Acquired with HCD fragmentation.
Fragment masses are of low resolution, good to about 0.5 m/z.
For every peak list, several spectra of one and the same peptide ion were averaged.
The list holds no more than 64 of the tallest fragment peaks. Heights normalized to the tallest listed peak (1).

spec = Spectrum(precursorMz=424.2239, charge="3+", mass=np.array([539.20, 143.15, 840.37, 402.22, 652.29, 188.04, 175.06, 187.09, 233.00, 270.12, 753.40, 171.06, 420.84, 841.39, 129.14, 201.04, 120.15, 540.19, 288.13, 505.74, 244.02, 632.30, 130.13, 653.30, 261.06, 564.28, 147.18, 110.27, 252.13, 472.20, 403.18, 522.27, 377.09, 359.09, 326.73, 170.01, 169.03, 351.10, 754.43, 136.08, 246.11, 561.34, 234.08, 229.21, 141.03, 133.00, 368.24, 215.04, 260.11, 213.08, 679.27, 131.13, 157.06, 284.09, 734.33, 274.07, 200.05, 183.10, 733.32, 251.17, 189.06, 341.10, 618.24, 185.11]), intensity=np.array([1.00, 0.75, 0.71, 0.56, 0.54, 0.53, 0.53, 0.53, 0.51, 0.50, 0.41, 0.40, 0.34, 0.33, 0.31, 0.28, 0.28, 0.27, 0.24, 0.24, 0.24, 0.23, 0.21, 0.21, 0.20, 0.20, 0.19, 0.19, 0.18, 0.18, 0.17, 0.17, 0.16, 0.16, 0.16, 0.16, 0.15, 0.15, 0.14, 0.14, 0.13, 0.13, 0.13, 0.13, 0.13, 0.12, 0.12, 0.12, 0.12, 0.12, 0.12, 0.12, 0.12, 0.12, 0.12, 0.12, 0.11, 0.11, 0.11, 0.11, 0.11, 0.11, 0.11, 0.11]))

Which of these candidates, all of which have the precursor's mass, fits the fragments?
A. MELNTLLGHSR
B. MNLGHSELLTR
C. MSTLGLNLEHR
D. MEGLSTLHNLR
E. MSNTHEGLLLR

D: MEGLSTLHNLR. b and y ions that find a matching peak: 5 for A, 4 for B, 2 for C, 13 for D and 4 for E.

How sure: near certain
What each peak is:
m/z 175.06: y1 +R
m/z 288.13: y2 +L
m/z 402.22: y3 +N
m/z 539.20: y4 +H
m/z 652.29: y5 +L
m/z 326.73: y5(2+)
m/z 753.40: y6 +T
m/z 377.09: y6(2+)
m/z 840.37: y7 +S
m/z 420.84: y7(2+)
m/z 505.74: y9(2+) +GL
m/z 261.06: b2 +ME
m/z 260.11: b5(2+) +GLS
m/z 157.06: y1-H2O
m/z 522.27: y4-NH3
m/z 233.00: a2
m/z 270.12: y2-H2O or y4(2+)
m/z 403.18: y3 M+1
m/z 540.19: y4 M+1
m/z 653.30: y5 M+1
m/z 754.43: y6 M+1
m/z 841.39: y7 M+1